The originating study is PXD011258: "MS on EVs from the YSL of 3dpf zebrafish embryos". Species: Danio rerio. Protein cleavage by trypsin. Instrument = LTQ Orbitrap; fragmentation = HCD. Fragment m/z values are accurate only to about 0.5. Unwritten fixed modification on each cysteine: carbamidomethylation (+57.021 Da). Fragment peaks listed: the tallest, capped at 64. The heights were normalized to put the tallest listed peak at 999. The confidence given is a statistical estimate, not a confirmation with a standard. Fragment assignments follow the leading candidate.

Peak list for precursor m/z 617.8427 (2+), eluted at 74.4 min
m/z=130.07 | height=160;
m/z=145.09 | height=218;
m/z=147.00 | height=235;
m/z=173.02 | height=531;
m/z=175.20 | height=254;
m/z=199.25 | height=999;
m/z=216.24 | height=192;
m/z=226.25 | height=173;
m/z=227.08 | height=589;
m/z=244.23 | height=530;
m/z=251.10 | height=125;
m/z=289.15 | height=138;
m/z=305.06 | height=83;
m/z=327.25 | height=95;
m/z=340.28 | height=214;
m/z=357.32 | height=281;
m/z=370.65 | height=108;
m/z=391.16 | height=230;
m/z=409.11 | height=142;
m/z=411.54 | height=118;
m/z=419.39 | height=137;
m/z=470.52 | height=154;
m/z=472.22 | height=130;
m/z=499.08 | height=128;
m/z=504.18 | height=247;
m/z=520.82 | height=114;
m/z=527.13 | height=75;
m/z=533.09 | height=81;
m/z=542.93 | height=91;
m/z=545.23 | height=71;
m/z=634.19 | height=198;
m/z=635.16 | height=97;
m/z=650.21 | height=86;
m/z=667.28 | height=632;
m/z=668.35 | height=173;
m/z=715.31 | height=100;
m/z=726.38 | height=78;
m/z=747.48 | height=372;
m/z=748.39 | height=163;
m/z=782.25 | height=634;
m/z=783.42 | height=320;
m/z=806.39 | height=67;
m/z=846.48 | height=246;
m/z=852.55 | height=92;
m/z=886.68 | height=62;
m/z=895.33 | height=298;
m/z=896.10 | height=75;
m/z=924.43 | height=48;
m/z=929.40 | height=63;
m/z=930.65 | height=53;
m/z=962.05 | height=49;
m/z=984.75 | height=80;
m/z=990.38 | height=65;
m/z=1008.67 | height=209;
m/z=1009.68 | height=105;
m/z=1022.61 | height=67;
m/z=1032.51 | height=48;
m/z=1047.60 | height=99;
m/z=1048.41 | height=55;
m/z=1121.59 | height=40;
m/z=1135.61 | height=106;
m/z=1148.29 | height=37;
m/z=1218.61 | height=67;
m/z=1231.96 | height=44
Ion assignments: y1 (175.20) | a2 (199.25) | b2 (227.08) | y2 (289.15) | b3 (340.28) | y4 (504.18) | y5-NH3 (650.21) | y5 (667.28) | y5 isotope (668.35) | y6 (782.25) | y6 isotope (783.42) | y7 (895.33) | b8-NH3 (929.40) | y8-H2O (990.38) | y8 (1008.67) | y8 isotope (1009.68) | a9 (1032.51) | y9 (1121.59)
Peptide call: LLLIDYSQNR [0.99]
PTMs: none; Calculated monoisotopic mass: 1233.6717 Da; Mass error: -0.7 ppm; Explained intensity: 44%; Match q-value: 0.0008; Organism: Danio rerio; Precursor neutral mass: 1233.671 Da